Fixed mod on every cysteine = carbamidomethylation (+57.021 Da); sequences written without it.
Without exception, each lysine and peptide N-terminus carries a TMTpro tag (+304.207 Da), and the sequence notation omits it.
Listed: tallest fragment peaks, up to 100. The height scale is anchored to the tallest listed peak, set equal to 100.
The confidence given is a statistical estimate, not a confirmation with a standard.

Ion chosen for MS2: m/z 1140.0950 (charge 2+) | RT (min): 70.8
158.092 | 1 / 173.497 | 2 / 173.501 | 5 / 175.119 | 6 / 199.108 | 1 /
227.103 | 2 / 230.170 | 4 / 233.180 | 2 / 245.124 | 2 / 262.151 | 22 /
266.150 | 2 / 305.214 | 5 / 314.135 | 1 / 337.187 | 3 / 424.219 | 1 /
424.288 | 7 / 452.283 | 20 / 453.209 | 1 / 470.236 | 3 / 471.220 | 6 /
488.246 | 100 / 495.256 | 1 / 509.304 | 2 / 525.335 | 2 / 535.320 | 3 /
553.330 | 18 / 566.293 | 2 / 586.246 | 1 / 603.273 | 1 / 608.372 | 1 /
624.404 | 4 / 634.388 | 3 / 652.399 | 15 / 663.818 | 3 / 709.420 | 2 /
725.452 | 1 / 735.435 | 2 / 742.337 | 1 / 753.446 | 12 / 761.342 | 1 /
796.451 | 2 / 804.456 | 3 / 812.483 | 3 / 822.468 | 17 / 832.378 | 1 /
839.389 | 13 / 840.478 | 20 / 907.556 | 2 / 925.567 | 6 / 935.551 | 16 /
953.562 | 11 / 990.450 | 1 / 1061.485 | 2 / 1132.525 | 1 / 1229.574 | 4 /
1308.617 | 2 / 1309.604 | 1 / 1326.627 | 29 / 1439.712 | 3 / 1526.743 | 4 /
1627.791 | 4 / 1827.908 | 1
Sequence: FTVTSLPPAASAASADPESR 99%
Elemental formula: C93[13C]7H160N24[15N]2O34 | Error: -0.5 ppm | Species: Rattus norvegicus | Precursor neutral mass: 2278.175 Da
What each peak is: 488.246 = y4, 1326.627 = y14, 262.151 = y2, 452.283 = b1, 840.478 = b5, 553.330 = b2, 822.468 = b5-H2O, 935.551 = b6-H2O, 652.399 = b3, 753.446 = b4, 953.562 = b6, 424.288 = a1, 925.567 = a6, 471.220 = y4-NH3, 175.119 = y1, 305.214 = intact tag, 1229.574 = y13, 624.404 = a3, 1627.791 = y17, 1526.743 = y16, 634.388 = b3-H2O, 812.483 = a5, 337.187 = PPAA internal, 470.236 = y4-H2O, 1439.712 = y15, 663.818 = y14^2, 535.320 = b2-H2O, 1308.617 = y14-H2O, 735.435 = b4-H2O, 266.150 = PPA internal, 525.335 = a2, 245.124 = y2-NH3, 1061.485 = y11, 227.103 = PE internal, 424.219 = PPAAS internal, 1309.604 = y14-NH3, 158.092 = y1-NH3, 832.378 = y8, 990.450 = y10, 199.108 = PE-CO internal, 586.246 = y5-NH3, 314.135 = PES internal, 761.342 = y7, 495.256 = PPAASA internal, 603.273 = y5, 725.452 = a4, 1132.525 = y12, 1827.908 = y19

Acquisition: Species of origin: Rattus norvegicus. Sample details: material: whole brain. Proteolysis was carried out with trypsin. MS2 spectra: HCD, acquired on Orbitrap Fusion.